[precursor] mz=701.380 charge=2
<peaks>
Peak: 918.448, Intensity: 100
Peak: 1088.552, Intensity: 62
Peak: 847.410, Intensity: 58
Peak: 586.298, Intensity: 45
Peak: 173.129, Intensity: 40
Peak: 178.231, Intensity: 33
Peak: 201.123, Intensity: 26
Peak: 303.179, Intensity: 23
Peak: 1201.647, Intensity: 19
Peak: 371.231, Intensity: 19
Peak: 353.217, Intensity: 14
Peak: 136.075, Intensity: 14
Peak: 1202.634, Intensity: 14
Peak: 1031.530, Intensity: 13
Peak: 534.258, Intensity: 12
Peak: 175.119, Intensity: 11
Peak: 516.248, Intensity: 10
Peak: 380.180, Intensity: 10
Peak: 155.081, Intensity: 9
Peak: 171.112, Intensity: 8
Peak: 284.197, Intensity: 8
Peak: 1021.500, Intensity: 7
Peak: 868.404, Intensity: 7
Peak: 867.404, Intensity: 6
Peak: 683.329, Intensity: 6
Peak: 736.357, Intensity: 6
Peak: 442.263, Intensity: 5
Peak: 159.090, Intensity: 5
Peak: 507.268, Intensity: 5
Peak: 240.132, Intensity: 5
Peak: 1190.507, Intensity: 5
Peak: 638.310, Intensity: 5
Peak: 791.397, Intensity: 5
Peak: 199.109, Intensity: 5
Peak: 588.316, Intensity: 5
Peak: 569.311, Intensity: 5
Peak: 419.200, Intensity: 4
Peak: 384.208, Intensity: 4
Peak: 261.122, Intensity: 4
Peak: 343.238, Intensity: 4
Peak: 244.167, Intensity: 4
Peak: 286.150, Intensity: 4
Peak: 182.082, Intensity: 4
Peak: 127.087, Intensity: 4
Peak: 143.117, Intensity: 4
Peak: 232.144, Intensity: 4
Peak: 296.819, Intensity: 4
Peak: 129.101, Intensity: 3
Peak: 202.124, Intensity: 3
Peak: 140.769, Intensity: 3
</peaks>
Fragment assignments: y1 = 175.119, y2 = 232.144, y3 = 303.179, y6 = 586.298, y8 = 847.410, y9 = 918.448, y10 = 1031.530, y11 = 1088.552, y12 = 1201.647, b2 = 201.123, b4 = 371.231, y3-NH3 = 286.150, y10-H2O^2 = 507.268, b4-H2O = 353.217, a2 = 173.129, a4 = 343.238, internal-LG-CO = 143.117, internal-LG = 171.112, internal-ILG = 284.197
Matches:
#1 SILGIAFNPADAGR | high
Modifications: none; Bonds covered: 9 of 13; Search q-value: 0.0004; From protein: Uncharacterized protein (I4F81_005970, A0ACC3BZW3); Protein positions: 1172-1185

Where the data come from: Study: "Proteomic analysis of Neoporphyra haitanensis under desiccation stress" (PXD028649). Taxon: Pyropia haitanensis. Sample conditions: material: thalli; treatment: desiccation to 5% relative water content. Cleaved with trypsin. Spectra were recorded on Orbitrap Fusion Lumos using HCD fragmentation.